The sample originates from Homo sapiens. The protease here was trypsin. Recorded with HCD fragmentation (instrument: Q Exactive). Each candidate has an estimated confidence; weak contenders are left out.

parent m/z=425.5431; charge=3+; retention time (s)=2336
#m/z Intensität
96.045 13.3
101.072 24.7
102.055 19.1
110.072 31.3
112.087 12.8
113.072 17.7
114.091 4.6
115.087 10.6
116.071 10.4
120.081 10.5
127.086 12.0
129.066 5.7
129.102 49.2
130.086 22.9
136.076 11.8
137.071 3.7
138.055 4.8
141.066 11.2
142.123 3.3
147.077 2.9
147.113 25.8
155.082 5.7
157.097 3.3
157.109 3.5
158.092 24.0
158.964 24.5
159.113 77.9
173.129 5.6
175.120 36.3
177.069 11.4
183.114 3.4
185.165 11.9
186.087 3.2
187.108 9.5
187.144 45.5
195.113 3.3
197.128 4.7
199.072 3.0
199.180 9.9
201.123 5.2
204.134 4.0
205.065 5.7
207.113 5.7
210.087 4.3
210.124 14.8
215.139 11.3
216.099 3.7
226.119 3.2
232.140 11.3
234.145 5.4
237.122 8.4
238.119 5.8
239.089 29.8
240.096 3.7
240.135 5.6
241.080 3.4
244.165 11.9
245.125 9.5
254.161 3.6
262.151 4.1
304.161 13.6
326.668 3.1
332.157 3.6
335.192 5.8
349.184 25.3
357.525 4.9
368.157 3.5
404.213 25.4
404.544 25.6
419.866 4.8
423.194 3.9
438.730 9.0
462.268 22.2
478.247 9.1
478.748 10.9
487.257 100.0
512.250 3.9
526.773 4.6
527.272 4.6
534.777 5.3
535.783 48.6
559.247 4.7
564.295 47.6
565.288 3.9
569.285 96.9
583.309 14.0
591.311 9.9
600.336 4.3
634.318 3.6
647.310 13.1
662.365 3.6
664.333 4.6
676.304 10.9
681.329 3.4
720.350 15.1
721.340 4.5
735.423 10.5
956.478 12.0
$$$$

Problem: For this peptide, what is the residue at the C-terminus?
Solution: Arginine (R).

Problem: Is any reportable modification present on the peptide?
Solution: Yes, specifically oxidation on M1.

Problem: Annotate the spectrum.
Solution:
- y1 +R, 175.120
- y2 +S, 262.151
- y3 +S, 349.184
- y4 +L, 462.268
- y5 +E, 591.311
- y6 +E, 720.350
- y7^2+ +R, 438.730
- y8^2+ +P, 487.257
- y9^2+ +P, 535.783
- y9^3+, 357.525
- y10^2+ +G, 564.295
- b2 +M(ox)G, 205.065
- y1-18, 157.109
- y1-17, 158.092
- y2-17, 245.125
- y3-17, 332.157
- y8-17, 956.478
- y8-18^2+, 478.247
- y8-17^2+, 478.748
- y9-18^2+, 526.773
- y9-17^2+, 527.272
- b2-64, 141.066
- b3-64, 238.119
- a2, 177.069
- precursor-64^3+, 404.213
- precursor-17^3+, 419.866
- internal-PREE, 512.250
- imm. E, 102.055
- imm. R-17, 112.087
- precursor-64^3+ isotope, 404.544

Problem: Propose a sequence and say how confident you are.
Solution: M(ox)GPPREELSSR
Reliability: almost certain